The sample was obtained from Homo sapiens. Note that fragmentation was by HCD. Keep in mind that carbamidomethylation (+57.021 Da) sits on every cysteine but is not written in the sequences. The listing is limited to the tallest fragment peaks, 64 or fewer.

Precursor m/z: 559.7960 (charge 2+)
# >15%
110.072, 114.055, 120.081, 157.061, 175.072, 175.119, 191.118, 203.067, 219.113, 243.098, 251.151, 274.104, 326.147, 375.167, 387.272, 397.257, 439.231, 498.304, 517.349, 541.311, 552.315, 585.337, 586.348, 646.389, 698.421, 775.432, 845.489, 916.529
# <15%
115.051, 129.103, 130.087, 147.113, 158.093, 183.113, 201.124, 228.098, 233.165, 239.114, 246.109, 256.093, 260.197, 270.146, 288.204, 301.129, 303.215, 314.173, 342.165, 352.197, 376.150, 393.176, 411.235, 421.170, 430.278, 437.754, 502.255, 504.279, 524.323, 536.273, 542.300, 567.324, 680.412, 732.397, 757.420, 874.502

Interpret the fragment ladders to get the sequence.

The precursor, m/z 559.7960 with charge state 2+, has neutral mass 1117.577 Da.

y series (read from the C-terminus; start 19.018, water plus a proton):
y1 147.113: +128.095 = K
y2 260.197: +113.084 = L/I
y3 397.257: +137.060 = H
y4 498.304: +101.047 = T
y5 585.337: +87.033 = S
y6 698.421: +113.084 = L/I
y7 845.489: +147.068 = F
y8 916.529: +71.040 = A
From the last y ion to the whole peptide (MH+): 202.06 = a gap consistent with D + S

b series, N-terminal residue first, counted from a proton (1.007):
b2 203.067: +202.060 = a gap consistent with A + M, or D + S
b3 274.104: +71.037 = A
b4 421.170: +147.066 = F

These steps get as far as [202.060 Da]AFLSTHLK, leaving the gaps open. Mass does not tell L from I, so L stands for either.

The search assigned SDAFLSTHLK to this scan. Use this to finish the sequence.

202.060 = SD (calculated 202.059)
Its calculated mass is 1117.577 Da, and the precursor gives 1117.577.

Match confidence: very strong, 99%
Fragment ions: 147.113 = y1, 260.197 = y2, 397.257 = y3, 498.304 = y4, 585.337 = y5, 698.421 = y6, 845.489 = y7, 916.529 = y8, 203.067 = b2, 274.104 = b3, 421.170 = b4, 129.103 = y1-H2O, 130.087 = y1-NH3, 567.324 = y5-H2O, 680.412 = y6-H2O, 256.093 = b3-H2O, 175.072 = a2, 246.109 = a3, 393.176 = a4, 183.113 = internal LS-H2O, 191.118 = internal AF-CO, 201.124 = internal LS, 219.113 = internal AF, 239.114 = internal TH, 251.151 = internal HL, 326.147 = internal STH, 352.197 = internal THL, 439.231 = internal LSTH, 110.072 = H immonium, 120.081 = F immonium